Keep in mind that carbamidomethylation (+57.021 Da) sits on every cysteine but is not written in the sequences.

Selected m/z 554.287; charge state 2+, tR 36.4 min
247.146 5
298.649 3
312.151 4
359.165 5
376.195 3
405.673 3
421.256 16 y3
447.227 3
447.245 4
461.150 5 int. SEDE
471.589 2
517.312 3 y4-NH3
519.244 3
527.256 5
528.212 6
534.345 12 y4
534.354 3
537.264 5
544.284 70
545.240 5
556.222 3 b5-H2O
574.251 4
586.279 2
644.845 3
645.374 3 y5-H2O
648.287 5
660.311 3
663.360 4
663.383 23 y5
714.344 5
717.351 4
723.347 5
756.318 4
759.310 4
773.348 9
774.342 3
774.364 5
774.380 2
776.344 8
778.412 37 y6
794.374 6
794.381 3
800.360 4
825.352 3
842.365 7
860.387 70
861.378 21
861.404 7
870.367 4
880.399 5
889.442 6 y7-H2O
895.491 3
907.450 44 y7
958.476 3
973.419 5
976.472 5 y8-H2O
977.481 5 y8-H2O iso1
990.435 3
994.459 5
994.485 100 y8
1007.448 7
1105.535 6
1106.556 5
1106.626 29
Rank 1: ISEDEIFVR - secure, 99%
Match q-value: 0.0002 | Precursor neutral mass: 1106.559 Da | Residues whose order the peaks leave open: F7-R9

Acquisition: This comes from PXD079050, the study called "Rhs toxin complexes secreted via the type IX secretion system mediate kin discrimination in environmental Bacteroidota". In terms of species, the sample is from Chryseobacterium nematophagum. Sample conditions: material: culture supernatant (secreted proteins); time: overnight culture; extract: TCA precipitation. Protease: trypsin. Data acquired on timsTOF HT.